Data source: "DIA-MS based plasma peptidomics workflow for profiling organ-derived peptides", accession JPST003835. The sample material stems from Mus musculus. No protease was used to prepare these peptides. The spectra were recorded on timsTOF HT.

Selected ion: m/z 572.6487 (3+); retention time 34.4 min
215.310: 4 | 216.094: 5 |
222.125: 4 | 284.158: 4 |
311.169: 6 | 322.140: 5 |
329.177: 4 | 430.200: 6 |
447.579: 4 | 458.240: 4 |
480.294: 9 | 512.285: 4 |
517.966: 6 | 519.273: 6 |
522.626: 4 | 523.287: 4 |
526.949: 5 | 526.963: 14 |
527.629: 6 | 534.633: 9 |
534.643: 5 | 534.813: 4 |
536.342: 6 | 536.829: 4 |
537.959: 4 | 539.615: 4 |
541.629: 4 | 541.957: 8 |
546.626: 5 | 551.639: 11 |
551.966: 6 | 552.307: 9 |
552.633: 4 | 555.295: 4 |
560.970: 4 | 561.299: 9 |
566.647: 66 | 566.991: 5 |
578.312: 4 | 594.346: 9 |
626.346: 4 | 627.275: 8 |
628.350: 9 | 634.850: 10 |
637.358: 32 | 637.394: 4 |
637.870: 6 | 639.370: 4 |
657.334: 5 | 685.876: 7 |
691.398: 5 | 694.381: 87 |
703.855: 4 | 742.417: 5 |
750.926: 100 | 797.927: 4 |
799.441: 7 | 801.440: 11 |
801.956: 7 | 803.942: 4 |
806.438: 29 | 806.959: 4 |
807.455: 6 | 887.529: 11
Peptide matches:
1. NTLNSDLADKARALLT	fairly high, 90%
Mods: none
Elemental formula: C72H126N22O26
Error: +1.7 ppm
Intensity explained: 55%
Bonds covered: 5 of 15
From protein: Synaptojanin-1 (Synj1, Q8CHC4)
Residues: 483-498
Measured neutral mass: 1714.924 Da
Peak annotations:
215.310: 4 [n/a] | 216.094: 5 [b2] |
222.125: 4 [n/a] | 284.158: 4 [n/a] |
311.169: 6 [b3-H2O] | 322.140: 5 [n/a] |
329.177: 4 [b3] | 430.200: 6 [n/a] |
447.579: 4 [n/a] | 458.240: 4 [n/a] |
480.294: 9 [n/a] | 512.285: 4 [n/a] |
517.966: 6 [n/a] | 519.273: 6 [n/a] |
522.626: 4 [n/a] | 523.287: 4 [n/a] |
526.949: 5 [n/a] | 526.963: 14 [n/a] |
527.629: 6 [n/a] | 534.633: 9 [y15 3+] |
534.643: 5 [n/a] | 534.813: 4 [n/a] |
536.342: 6 [n/a] | 536.829: 4 [n/a] |
537.959: 4 [n/a] | 539.615: 4 [n/a] |
541.629: 4 [n/a] | 541.957: 8 [n/a] |
546.626: 5 [n/a] | 551.639: 11 [n/a] |
551.966: 6 [n/a] | 552.307: 9 [n/a] |
552.633: 4 [n/a] | 555.295: 4 [n/a] |
560.970: 4 [n/a] | 561.299: 9 [n/a] |
566.647: 66 [precursor-H2O 3+] | 566.991: 5 [n/a] |
578.312: 4 [n/a] | 594.346: 9 [n/a] |
626.346: 4 [n/a] | 627.275: 8 [b6-H2O] |
628.350: 9 [y12-H2O 2+] | 634.850: 10 [n/a] |
637.358: 32 [y12 2+] | 637.394: 4 [n/a] |
637.870: 6 [n/a] | 639.370: 4 [n/a] |
657.334: 5 [n/a] | 685.876: 7 [y13-NH3 2+] |
691.398: 5 [n/a] | 694.381: 87 [y13 2+] |
703.855: 4 [n/a] | 742.417: 5 [y14-NH3 2+] |
750.926: 100 [y14 2+] | 797.927: 4 [n/a] |
799.441: 7 [n/a] | 801.440: 11 [y15 2+] |
801.956: 7 [n/a] | 803.942: 4 [n/a] |
806.438: 29 [n/a] | 806.959: 4 [n/a] |
807.455: 6 [n/a] | 887.529: 11 [y8]